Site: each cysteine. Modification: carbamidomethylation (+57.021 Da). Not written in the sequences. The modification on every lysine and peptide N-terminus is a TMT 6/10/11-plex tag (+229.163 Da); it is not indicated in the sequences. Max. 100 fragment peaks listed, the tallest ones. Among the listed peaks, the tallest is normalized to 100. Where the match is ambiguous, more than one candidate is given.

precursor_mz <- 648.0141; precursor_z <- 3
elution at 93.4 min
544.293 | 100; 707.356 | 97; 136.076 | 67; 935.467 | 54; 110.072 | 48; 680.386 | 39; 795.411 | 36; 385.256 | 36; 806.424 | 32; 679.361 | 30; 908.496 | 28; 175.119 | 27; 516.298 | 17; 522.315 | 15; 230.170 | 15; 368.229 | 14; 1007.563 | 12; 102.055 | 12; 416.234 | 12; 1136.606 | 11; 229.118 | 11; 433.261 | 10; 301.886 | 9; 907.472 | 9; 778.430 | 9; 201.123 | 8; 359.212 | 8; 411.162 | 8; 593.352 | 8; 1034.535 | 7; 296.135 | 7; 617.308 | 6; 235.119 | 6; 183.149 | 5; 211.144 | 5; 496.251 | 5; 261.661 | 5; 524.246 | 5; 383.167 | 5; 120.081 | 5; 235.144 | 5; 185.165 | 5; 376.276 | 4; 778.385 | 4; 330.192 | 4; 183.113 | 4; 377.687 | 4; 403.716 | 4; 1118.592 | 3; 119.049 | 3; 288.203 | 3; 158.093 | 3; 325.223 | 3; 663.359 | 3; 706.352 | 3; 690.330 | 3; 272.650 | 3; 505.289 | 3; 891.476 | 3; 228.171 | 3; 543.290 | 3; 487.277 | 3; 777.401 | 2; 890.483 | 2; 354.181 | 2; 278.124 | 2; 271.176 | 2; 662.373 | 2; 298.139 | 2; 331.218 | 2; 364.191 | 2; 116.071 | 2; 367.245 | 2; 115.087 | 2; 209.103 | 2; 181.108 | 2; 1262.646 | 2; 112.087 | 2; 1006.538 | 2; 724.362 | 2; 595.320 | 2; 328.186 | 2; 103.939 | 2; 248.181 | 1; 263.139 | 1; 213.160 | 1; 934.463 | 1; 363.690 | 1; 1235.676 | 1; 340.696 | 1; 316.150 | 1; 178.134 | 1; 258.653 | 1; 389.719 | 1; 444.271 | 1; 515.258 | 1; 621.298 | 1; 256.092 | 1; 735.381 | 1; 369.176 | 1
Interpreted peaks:
  175.119 y1
  288.203 y2
  385.256 y3
  522.315 y4
  261.661 y4^2
  593.352 y5
  680.386 y6
  340.696 y6^2
  795.411 y7
  908.496 y8
  1007.563 y9
  1136.606 y10
  1235.676 y11
  359.212 b1
  416.234 b2
  544.293 b3
  707.356 b4
  806.424 b5
  935.467 b6
  1034.535 b7
  1262.646 b9
  158.093 y1-NH3
  271.176 y2-NH3
  367.245 y3-H2O
  368.229 y3-NH3
  505.289 y4-NH3
  662.373 y6-H2O
  663.359 y6-NH3
  777.401 y7-H2O
  778.385 y7-NH3
  890.483 y8-H2O
  891.476 y8-NH3
  1118.592 y10-H2O
  690.330 b4-NH3
  331.218 a1
  516.298 a3
  679.361 a4
  778.430 a5
  907.472 a6
  1006.538 a7
  181.108 AH-CO internal
  183.149 PL-CO internal
  185.165 VL-CO internal
  201.123 VE-CO internal
  209.103 AH internal
  211.144 PL internal
  213.160 VL internal
  229.118 VE internal
  235.119 HP internal
  235.144 YV-CO internal
  263.139 YV internal
  278.124 SAH-H2O internal
  296.135 SAH internal
  298.139 LDS-H2O internal
  316.150 LDS internal
  328.186 VEV internal
  411.162 DSAH internal
  102.055 E immonium
  110.072 H immonium
  112.087 R-NH3 immonium
  136.076 Y immonium
  230.170 cleaved tag
Candidate peptides:
* EGQYVEVLDSAHPLR 0.99
Modifications: only the fixed ones | Chemical formula: C83[13C]4H137N22[15N]O27 | Theoretical neutral mass: 1941.0159 Da | Precursor mass error: +2.4 ppm | Explained intensity: 88% | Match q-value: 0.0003 | Protein's organism: Mus musculus | Precursor neutral mass: 1941.020 Da

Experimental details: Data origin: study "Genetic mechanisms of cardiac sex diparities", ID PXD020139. Taxon: Mus musculus. Recorded for this sample: material: heart; mixed conditions: sexes and strains or genotypes in one TMT set; fraction: 3. Enzymatic digestion was performed using trypsin. Instrument: Q Exactive HF, HCD.